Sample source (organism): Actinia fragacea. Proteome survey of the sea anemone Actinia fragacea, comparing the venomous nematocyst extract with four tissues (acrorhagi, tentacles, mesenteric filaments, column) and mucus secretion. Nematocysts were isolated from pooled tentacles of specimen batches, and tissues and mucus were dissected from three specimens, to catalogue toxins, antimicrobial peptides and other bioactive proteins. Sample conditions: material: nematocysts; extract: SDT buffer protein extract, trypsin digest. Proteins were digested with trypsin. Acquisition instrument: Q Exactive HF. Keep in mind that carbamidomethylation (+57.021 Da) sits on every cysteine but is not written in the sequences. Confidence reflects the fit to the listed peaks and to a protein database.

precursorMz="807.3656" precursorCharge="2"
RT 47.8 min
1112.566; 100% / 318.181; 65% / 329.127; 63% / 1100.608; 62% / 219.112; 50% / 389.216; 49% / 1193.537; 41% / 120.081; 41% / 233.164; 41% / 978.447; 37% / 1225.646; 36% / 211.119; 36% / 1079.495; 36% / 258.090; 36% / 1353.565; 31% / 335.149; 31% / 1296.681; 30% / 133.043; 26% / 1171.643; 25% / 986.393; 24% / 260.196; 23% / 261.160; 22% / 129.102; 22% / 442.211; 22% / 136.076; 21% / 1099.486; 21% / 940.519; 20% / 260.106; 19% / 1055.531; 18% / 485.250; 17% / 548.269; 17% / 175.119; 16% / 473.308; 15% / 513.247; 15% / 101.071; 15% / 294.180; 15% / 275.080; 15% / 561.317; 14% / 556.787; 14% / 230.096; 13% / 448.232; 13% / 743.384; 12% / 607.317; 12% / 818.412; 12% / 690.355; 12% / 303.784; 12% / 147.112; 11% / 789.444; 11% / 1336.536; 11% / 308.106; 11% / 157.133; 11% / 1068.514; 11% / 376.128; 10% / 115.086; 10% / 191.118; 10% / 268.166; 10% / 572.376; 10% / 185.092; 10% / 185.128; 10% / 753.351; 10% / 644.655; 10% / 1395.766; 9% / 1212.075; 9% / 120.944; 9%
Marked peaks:
m/z 175.12: y1
m/z 335.15: y2
m/z 448.23: y3
m/z 561.32: y4
m/z 690.36: y5
m/z 818.41: y6
m/z 978.45: y7
m/z 1079.50: y8
m/z 1193.54: y9
m/z 1353.57: y10
m/z 261.16: b2
m/z 1336.54: y10-NH3
m/z 233.16: a2
m/z 376.13: internal CNT
m/z 101.07: immonium Q
m/z 120.08: immonium F
m/z 133.04: immonium C(cam)
ID: LFCNTCQELICR
How sure: 99%
Modified residues: only the fixed ones
Bond coverage: 10 of 11
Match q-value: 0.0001
Measured neutral mass: 1612.717 Da
Stretches of unproven order: L1-F2